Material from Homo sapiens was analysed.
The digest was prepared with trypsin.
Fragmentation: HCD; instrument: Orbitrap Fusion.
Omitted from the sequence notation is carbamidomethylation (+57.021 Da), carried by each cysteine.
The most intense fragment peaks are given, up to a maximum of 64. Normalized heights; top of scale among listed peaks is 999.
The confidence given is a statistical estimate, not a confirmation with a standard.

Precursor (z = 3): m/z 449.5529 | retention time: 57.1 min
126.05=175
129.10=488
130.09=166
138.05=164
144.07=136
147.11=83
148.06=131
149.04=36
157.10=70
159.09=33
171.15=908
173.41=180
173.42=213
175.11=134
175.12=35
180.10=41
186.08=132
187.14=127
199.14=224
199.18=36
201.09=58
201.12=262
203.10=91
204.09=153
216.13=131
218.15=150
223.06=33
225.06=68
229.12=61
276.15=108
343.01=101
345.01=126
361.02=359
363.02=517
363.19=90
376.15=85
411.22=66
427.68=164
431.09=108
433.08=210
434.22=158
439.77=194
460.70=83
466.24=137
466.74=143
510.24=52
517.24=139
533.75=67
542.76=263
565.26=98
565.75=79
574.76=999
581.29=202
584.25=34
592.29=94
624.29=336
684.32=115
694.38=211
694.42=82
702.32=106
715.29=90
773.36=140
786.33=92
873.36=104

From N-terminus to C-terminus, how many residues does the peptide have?
It contains 12 residues.

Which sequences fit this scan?
VVDLM[+15.9949]AHMASKE
Chance of being right: 99%

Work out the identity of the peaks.
m/z 148.06: y1
m/z 171.15: a2
m/z 199.14: b2
m/z 276.15: y2
m/z 363.19: y3
m/z 376.15: internal-DLM[+15.9949]
m/z 434.22: y4
m/z 460.70: y8^2
m/z 517.24: y9^2
m/z 542.76: y10-CH4SO^2
m/z 565.26: y5
m/z 565.75: y10-H2O^2
m/z 574.76: y10^2
m/z 592.29: y11-CH4SO^2
m/z 624.29: y11^2
m/z 702.32: y6
m/z 773.36: y7

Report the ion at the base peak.
The peak at m/z 574.76 belongs to y10^2, i.e. the last 10 residues (DLMAHMASKE), charge 2+.

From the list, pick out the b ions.
b2.

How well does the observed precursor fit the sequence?
The mass error is -0.1 ppm, as the calculated m/z is 449.5529.

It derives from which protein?
Glyceraldehyde-3-phosphate dehydrogenase (GAPDH, P04406), residues 324 to 335.